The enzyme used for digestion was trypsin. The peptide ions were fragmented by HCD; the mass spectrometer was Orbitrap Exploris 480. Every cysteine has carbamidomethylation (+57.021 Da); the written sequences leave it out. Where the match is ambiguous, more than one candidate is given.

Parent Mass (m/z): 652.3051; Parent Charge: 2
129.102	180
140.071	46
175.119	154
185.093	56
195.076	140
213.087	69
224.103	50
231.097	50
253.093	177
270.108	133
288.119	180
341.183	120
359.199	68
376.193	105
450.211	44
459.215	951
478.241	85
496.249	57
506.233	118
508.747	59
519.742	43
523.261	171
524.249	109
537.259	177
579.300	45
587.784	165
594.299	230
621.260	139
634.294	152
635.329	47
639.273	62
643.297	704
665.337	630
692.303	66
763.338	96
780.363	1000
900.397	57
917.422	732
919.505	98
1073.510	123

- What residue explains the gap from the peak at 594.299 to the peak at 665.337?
  The difference is 71.038, which corresponds to alanine (A), residue mass 71.037.

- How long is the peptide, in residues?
  It has 12 residues.

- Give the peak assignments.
  780.36 y7
459.22 y8^2+
917.42 y8
643.30 precursor-H2O^2+
665.34 y6
594.30 y5
288.12 b3
537.26 y10^2+
253.09 int(HD)
523.26 y4
587.78 y11^2+
175.12 y1
621.26 b6-H2O
270.11 b3-H2O
1073.51 y10
506.23 b5-H2O
524.25 b5
376.19 y3
763.34 b8-H2O
213.09 b2-H2O
692.30 b7-H2O
639.27 b6
508.75 y9^2+
496.25 a5
900.40 y8-NH3
231.10 b2
450.21 y8-H2O^2+

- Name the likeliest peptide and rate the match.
  #1 ETGVHDAAFSNR: very strong